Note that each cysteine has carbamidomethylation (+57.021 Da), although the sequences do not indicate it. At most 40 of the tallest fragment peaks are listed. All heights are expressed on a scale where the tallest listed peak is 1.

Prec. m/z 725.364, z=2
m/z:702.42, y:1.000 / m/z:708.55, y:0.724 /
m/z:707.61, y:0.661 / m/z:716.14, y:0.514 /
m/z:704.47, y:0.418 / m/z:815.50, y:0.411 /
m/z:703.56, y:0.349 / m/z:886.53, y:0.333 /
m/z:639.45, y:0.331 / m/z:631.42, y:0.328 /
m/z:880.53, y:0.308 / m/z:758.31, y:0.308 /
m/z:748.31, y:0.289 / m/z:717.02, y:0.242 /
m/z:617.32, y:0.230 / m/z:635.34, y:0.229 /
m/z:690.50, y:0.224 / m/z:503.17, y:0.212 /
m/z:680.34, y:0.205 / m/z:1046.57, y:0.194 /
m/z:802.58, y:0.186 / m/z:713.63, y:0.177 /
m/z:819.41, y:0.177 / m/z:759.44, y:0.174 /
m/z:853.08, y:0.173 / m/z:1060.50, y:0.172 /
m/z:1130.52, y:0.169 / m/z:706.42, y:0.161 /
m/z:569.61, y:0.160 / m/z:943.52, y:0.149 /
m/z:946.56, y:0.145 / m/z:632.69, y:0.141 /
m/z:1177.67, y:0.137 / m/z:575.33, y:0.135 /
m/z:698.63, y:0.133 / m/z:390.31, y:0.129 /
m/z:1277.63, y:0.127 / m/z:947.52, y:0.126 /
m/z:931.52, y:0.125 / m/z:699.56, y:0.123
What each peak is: 390.31 = y4 | 503.17 = y5 | 631.42 = y6 | 702.42 = y7 | 815.50 = y8 | 886.53 = y9 | 1130.52 = y11 | 1277.63 = y12 | 639.45 = y12²⁺ | 635.34 = b6 | 748.31 = b7 | 819.41 = b8 | 947.52 = b9 | 1060.50 = b10 | 617.32 = b6-H2O | 716.14 = precursor-H2O²⁺ | 703.56 = y7 iso1
Assignment: TAFDEAIAQLDAGK
Confidence in the match: very strong
Other candidates: n/a
PTMs: none; Explained intensity: 49%; Backbone bonds with an ion: 8 of 13; Precursor neutral mass: 1448.713 Da; Residues whose order the peaks leave open: T1-A2, D4-E5, D11-K14

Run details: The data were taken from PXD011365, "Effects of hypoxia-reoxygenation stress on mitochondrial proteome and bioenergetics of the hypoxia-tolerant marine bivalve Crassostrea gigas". Taxonomy: Magallana gigas. Recorded for this sample: material: gill mitochondria; extract: phosphoprotein-enriched mitochondrial proteins. Proteolytic enzyme: trypsin. Fragment masses are of low resolution, good to about 0.5 m/z.